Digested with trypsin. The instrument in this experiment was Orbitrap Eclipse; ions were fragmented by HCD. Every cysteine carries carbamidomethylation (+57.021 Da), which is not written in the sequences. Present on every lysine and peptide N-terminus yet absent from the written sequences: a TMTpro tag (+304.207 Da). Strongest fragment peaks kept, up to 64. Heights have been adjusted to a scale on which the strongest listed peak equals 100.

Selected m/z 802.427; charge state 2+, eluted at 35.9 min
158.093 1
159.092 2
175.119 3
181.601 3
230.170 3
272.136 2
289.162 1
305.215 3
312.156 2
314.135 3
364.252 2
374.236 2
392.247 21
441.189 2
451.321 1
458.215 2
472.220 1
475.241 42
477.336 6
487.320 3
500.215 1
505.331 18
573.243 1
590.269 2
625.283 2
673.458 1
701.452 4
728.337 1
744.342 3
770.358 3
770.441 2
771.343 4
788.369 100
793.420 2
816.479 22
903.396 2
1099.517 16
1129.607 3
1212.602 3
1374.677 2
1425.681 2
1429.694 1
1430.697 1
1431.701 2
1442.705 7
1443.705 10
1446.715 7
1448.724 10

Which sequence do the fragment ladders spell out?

Taking the precursor at m/z 802.427 with its charge of 2+, we get a neutral mass of 1602.839 Da.

y-ion ladder, read starting at the C-terminus, from H2O plus a proton (19.018):
y1 175.119: +156.101 = R
y? 289.162: +114.043 = possibly N, or G + G
y? 475.241: +186.079 = W
y? 590.269: +115.028 = D
y? 788.369: +198.100 = a gap (could be P + T, in either order)
y? 903.396: +115.027 = D
y? 1099.517: +196.121 = a gap (could be P + V, in either order)
y? 1212.602: +113.085 = L/I
Gap from the last y ion to MH+: 391.24 = S with the terminal +304.21

The b ladder begins at 1.007 (a proton) and is read from the N-terminus:
b1 392.247: +391.240 = S with the terminal +304.21
b2 505.331: +113.084 = L/I
b4 701.452: +196.121 = a gap (could be P + V, in either order)
b5 816.479: +115.027 = D
b? 1129.607: +313.128 = an unread stretch

Putting the steps together: SL(196.121 Da)D(198.100 Da)DW(114.043 Da)R. This is not a full sequence. L stands for leucine or isoleucine, which have the same mass.

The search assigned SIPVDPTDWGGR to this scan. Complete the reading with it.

196.121: PV, 196.121 by calculation
198.100: PT, 198.100 by calculation
114.043: GG, 114.043 by calculation
Calculated mass 1602.833 Da; observed 1602.839 Da.

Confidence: almost certain, 99%
Fragment assignments:
m/z 158.093: y1-17
m/z 159.092: immonium W
m/z 175.119: y1
m/z 272.136: y3-17
m/z 289.162: y3
m/z 305.215: cleaved tag
m/z 312.156: internal PVD
m/z 314.135: internal DPT
m/z 364.252: a1
m/z 392.247: b1
m/z 458.215: y4-17
m/z 475.241: y4
m/z 477.336: a2
m/z 487.320: b2-18
m/z 500.215: internal PTDW
m/z 505.331: b2
m/z 573.243: y5-17
m/z 590.269: y5
m/z 625.283: internal PVDPTD
m/z 673.458: a4
m/z 701.452: b4
m/z 770.358: y7-18
m/z 771.343: y7-17
m/z 788.369: y7
m/z 793.420: precursor-18^2+
m/z 816.479: b5
m/z 903.396: y8
m/z 1099.517: y10
m/z 1129.607: b8
m/z 1212.602: y11